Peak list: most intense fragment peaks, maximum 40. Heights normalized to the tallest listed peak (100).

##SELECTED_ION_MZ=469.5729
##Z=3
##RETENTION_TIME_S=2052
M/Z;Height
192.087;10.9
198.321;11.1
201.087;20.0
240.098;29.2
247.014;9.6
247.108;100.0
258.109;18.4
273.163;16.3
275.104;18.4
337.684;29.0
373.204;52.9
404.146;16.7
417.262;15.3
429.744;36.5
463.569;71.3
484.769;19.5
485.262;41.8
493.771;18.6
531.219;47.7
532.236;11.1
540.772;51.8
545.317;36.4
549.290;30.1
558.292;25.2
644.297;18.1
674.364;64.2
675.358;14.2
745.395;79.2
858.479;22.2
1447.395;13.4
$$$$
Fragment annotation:
ion	m/z
AE internal	201.087
EQ-H2O internal	240.098
EQ internal	258.109
y(4)++	273.163
b(2)-NH3	275.104
y(5)++	337.684
y(6)++	373.204
b(3)-NH3	404.146
y(3)	417.262
y(7)++	429.744
precursor-H2O+++	463.569
y(8)-H2O++	484.769
y(8)-NH3++	485.262
y(8)++	493.771
b(4)-H2O	531.219
y(4)	545.317
y(9)-H2O++	549.290
y(9)++	558.292
b(5)-H2O	644.297
y(5)	674.364
y(6)	745.395
y(7)	858.479
Sequence: QYEQLAEQNRK (confidence 99%)
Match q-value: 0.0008
Source protein: Keratin, type I cytoskeletal 10 (KRT10, P13645)
Specificity: one end was not made by the enzyme
Residues the ladder does not order: Q1-Y2, N9-K11

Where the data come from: The study's record names Ramazzottius varieornatus and Hypsibius exemplaris. Sample details: material: storage cells; treatment: starved 48 h. The protease here was trypsin. Fragmentation: HCD; instrument: Orbitrap Exploris 480.